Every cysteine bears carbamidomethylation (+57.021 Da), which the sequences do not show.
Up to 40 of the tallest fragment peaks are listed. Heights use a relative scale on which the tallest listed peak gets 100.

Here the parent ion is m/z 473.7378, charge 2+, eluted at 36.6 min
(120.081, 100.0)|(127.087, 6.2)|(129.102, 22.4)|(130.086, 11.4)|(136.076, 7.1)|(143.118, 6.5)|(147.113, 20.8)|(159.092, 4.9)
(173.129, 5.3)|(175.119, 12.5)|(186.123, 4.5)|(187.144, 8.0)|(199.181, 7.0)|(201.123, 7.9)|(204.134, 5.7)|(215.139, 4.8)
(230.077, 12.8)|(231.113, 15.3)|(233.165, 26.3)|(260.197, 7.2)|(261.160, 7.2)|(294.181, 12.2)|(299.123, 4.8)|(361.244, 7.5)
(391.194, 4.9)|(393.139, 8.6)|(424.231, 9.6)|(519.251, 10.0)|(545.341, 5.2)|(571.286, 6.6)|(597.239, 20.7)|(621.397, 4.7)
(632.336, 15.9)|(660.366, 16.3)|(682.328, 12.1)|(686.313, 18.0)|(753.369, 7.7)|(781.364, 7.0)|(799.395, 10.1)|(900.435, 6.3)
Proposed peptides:
1) FLDNYFK	firm
Mods: none
Error: +1.5 ppm
Share of listed intensity explained: 55%
Backbone bonds with an ion: 5 of 6
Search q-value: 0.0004
Protein's organism: Equus caballus
Precursor neutral mass: 945.461 Da
Fragment ions:
(120.081, 100.0) <Imm-F>|(127.087, 6.2) <?>|(129.102, 22.4) <y1-H2O>|(130.086, 11.4) <y1-NH3>|(136.076, 7.1) <Imm-Y>|(143.118, 6.5) <?>|(147.113, 20.8) <y1>|(159.092, 4.9) <?>
(173.129, 5.3) <?>|(175.119, 12.5) <?>|(186.123, 4.5) <?>|(187.144, 8.0) <?>|(199.181, 7.0) <?>|(201.123, 7.9) <?>|(204.134, 5.7) <?>|(215.139, 4.8) <?>
(230.077, 12.8) <int(DN)>|(231.113, 15.3) <?>|(233.165, 26.3) <a2>|(260.197, 7.2) <?>|(261.160, 7.2) <b2>|(294.181, 12.2) <y2>|(299.123, 4.8) <?>|(361.244, 7.5) <?>
(391.194, 4.9) <y6-H2O++>|(393.139, 8.6) <int(DNY)>|(424.231, 9.6) <?>|(519.251, 10.0) <?>|(545.341, 5.2) <?>|(571.286, 6.6) <y4>|(597.239, 20.7) <?>|(621.397, 4.7) <?>
(632.336, 15.9) <?>|(660.366, 16.3) <?>|(682.328, 12.1) <?>|(686.313, 18.0) <y5>|(753.369, 7.7) <?>|(781.364, 7.0) <?>|(799.395, 10.1) <y6>|(900.435, 6.3) <?>

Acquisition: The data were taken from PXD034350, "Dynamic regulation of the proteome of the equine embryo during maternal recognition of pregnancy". The biological material was derived from Equus caballus. Embryo samples concentrated on 10K Amicon filters, short SDS-PAGE, in-gel reduction, alkylation, LysC and trypsin digestion; nano-LC on a 50 cm C18 EasySpray column coupled to a Q Exactive HF-X, data-dependent acquisition, MaxQuant analysis. The sample: material: embryo (conceptus). Digestion of the proteins employed trypsin. Fragment ions were generated by HCD.